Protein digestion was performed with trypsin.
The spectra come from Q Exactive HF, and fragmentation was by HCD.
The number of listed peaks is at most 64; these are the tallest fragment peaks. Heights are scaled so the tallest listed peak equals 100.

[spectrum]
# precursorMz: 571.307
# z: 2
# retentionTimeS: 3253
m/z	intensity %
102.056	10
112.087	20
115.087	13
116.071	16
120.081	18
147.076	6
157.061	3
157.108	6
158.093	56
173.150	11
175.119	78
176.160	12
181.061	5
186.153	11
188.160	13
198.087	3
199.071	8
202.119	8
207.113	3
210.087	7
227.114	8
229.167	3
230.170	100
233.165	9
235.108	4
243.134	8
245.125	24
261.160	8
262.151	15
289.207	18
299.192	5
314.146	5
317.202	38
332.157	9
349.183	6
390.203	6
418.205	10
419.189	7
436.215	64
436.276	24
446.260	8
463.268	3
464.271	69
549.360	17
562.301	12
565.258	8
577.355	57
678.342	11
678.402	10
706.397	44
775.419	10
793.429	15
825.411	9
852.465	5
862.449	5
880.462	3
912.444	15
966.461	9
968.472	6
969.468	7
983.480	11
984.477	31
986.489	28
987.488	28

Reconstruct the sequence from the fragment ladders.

Precursor neutral mass is 1140.599 Da (m/z 571.307, charge state 2+).

The y ladder begins at 19.018 (water plus a proton) and is read from the C-terminus:
y1 175.119: +156.101 = R
y2 262.151: +87.032 = S
y3 349.183: +87.032 = S
y4 436.215: +87.032 = S
y5 565.258: +129.043 = E
y6 678.342: +113.084 = L/I
y7 825.411: +147.069 = F
What is left from the last y ion to MH+: 316.20 = S with the terminal +229.16

In the b series, reading runs from the N-terminus and begins at a proton (1.007):
b1 317.202: +316.195 = S with the terminal +229.16
b2 464.271: +147.069 = F
b3 577.355: +113.084 = L/I
b4 706.397: +129.042 = E
b5 793.429: +87.032 = S
b6 880.462: +87.033 = S
Last b ion to whole peptide (MH+, less water): 243.13 = maybe R + S; order not shown

Sequence matched: [+229.1629]-SFLESSSR (theoretical mass 1140.598 Da). The steps do not tell L from I, so the letters chosen there are not shown by the ladders.

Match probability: 0.99
Ions assigned: 102.056 -> E immonium | 112.087 -> R-NH3 immonium | 120.081 -> F immonium | 157.108 -> y(1)-H2O+ | 158.093 -> y(1)-NH3+ | 175.119 -> y(1)+ | 230.170 -> intact tag | 233.165 -> internal FL-CO | 243.134 -> internal LE | 245.125 -> y(2)-NH3+ | 261.160 -> internal FL | 262.151 -> y(2)+ | 289.207 -> a(1)+ | 317.202 -> b(1)+ | 332.157 -> y(3)-NH3+ | 349.183 -> y(3)+ | 390.203 -> internal FLE | 418.205 -> y(4)-H2O+ | 419.189 -> y(4)-NH3+ | 436.215 -> y(4)+ | 436.276 -> a(2)+ | 446.260 -> b(2)-H2O+ | 464.271 -> b(2)+ | 549.360 -> a(3)+ | 562.301 -> p-H2O++ | 565.258 -> y(5)+ | 577.355 -> b(3)+ | 678.342 -> y(6)+ | 678.402 -> a(4)+ | 706.397 -> b(4)+ | 775.419 -> b(5)-H2O+ | 793.429 -> b(5)+ | 825.411 -> y(7)+ | 852.465 -> a(6)+ | 862.449 -> b(6)-H2O+ | 880.462 -> b(6)+